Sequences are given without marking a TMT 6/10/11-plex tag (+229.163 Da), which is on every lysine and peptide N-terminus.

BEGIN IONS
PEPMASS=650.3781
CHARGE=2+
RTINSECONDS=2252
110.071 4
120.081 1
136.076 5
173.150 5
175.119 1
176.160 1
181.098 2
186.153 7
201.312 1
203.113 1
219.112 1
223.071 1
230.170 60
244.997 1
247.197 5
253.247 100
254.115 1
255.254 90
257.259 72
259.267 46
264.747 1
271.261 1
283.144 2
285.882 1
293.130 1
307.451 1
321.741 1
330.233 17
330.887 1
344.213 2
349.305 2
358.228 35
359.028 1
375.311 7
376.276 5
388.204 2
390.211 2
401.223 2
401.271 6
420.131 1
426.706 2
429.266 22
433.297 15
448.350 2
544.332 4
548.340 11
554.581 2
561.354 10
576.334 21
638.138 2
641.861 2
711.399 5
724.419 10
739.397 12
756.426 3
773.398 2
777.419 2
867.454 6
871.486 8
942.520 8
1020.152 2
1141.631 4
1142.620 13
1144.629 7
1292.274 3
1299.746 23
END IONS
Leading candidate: QAFYQGK (firm, 99%)
Modified residues: only the fixed ones
Chemical formula: C55[13C]8H96N12[15N]2O15
Calculated mass: 1298.7389 Da
Precursor mass error: +2.1 ppm
Backbone bonds with an ion: 6 of 6
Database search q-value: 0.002
Neutral mass: 1298.742 Da
Peptide ends: one end was not made by the enzyme
Fragment assignments: 120.081 imm F, 136.076 imm Y, 230.170 tag ion, 330.233 a1, 358.228 b1, 376.276 y1, 401.271 a2, 429.266 b2, 433.297 y2, 544.332 y3-17, 548.340 a3, 561.354 y3, 576.334 b3, 641.861 prec-17^2+, 711.399 a4, 724.419 y4, 739.397 b4, 867.454 b5, 871.486 y5, 942.520 y6, 1299.746 prec

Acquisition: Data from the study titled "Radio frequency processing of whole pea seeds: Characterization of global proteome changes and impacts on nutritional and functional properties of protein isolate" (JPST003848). The sample material stems from Lathyrus oleraceus subsp. oleraceus. Sample conditions: material: seed protein isolate. The proteins underwent trypsin digestion. The data come from Q Exactive.